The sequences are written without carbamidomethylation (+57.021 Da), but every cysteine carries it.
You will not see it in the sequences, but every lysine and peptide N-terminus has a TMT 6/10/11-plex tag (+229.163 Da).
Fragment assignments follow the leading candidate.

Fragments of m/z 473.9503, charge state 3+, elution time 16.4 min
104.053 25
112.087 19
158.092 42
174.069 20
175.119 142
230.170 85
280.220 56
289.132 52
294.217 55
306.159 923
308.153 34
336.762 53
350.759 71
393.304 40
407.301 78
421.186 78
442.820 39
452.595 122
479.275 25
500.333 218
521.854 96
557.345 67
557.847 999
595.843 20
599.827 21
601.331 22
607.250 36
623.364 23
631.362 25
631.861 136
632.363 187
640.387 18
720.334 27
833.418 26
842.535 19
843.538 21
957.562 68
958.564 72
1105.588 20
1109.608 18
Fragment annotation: 175.12: y1, 306.16: y2, 421.19: y3, 607.25: y5, 720.33: y6, 833.42: y7, 294.22: b1^2, 350.76: b2^2, 407.30: b3^2, 442.82: b4^2, 500.33: b5^2, 557.85: b6^2, 623.36: b7^2, 158.09: y1-NH3, 289.13: y2-NH3, 104.05: imm M, 112.09: imm R-NH3, 230.17: whole tag
Sequence: KLLADDMR [99%]
Theoretical neutral mass: 1418.8321 Da | Mass error: -2.1 ppm | Bonds covered: 7 of 7 | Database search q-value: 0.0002 | Precursor neutral mass: 1418.829 Da | Stretches of unproven order: none

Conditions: The sample material stems from Thermochaetoides thermophila. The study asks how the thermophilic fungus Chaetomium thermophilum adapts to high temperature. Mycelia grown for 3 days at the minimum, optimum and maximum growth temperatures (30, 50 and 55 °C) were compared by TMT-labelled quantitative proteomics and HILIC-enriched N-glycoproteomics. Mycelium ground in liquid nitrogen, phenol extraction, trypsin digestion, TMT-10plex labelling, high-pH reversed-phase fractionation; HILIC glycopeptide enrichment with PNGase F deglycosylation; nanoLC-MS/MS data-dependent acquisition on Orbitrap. Experimental condition: strain: CGMCC 3.17990; material: mycelium; medium: CCM medium; time: 3 days growth; temperature: 30, 50 and 55 °C mixed in one TMT set; fraction: 9. Protein cleavage by trypsin. Fragmentation was carried out by HCD, with Q Exactive Plus as the instrument.